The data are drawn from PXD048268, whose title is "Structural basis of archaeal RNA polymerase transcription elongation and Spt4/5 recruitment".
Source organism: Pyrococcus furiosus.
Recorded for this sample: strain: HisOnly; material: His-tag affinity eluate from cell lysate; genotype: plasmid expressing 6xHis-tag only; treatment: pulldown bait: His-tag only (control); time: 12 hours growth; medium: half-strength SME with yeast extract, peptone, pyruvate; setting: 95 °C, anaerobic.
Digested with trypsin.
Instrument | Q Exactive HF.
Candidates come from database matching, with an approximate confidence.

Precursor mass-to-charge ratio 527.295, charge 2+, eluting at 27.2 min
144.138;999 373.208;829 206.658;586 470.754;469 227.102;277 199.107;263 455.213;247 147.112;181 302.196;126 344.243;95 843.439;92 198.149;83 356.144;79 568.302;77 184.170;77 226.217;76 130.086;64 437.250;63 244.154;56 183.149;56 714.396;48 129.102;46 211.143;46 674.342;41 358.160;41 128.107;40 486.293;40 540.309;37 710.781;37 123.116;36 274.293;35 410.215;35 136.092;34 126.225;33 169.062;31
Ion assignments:
m/z 147.112: y(1) +K
m/z 373.208: y(3) +PE
m/z 486.293: y(4) +I
m/z 714.396: y(6) +EV
m/z 843.439: y(7) +E
m/z 470.754: y(8)++ +P
m/z 211.143: b(2) +LP
m/z 568.302: b(5) +EEV
m/z 129.102: y(1)-H2O
m/z 130.086: y(1)-NH3
m/z 183.149: a(2)
m/z 356.144: int. PEE
m/z 358.160: int. EEV
m/z 455.213: int. PEEV
Call: LPEEVIPEK
Assignment confidence: 99%
Modified residues: none; Formula: C48H80N10O16; Theoretical neutral mass: 1052.5754 Da; Share of listed intensity explained: 43%; Precursor neutral mass: 1052.575 Da; Order taken from the database: E4-V5, P7-E8